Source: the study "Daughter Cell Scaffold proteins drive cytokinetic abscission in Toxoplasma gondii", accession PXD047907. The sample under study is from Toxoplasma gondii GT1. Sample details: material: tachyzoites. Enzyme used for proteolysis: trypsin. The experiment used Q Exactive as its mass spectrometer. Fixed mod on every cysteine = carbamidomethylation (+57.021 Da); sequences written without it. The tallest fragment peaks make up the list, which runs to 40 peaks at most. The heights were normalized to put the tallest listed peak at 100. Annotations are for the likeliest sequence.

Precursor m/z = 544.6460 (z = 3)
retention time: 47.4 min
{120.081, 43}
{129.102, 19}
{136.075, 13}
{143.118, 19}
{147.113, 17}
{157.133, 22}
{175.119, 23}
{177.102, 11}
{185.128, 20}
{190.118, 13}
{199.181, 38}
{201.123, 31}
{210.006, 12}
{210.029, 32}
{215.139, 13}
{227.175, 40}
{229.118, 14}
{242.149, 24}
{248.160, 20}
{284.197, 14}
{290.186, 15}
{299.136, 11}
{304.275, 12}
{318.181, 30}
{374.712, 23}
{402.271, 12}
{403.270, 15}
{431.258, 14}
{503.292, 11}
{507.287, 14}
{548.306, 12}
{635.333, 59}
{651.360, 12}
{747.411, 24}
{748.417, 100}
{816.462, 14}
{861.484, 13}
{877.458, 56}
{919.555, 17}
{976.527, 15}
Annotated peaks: 147.113 (y1); 248.160 (y2); 548.306 (y5); 635.333 (y6); 748.417 (y7); 374.712 (y7^2+); 877.458 (y8); 976.527 (y9); 185.128 (b2); 129.102 (y1-18); 157.133 (a2); 816.462 (precursor^2+); 242.149 (ALG internal)
Suggested sequence: LALGSTLVELSNSVTK (confidence 99%)
Calculated mass: 1630.9142 Da
Bond coverage: 8 of 15
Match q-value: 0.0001
Protein: Carbamoylphosphate synthetase (TGGT1_215260, S7UPU1)
Protein positions: 798-813
Residues the ladder does not order: L1-A2, L3-L7, N12-V14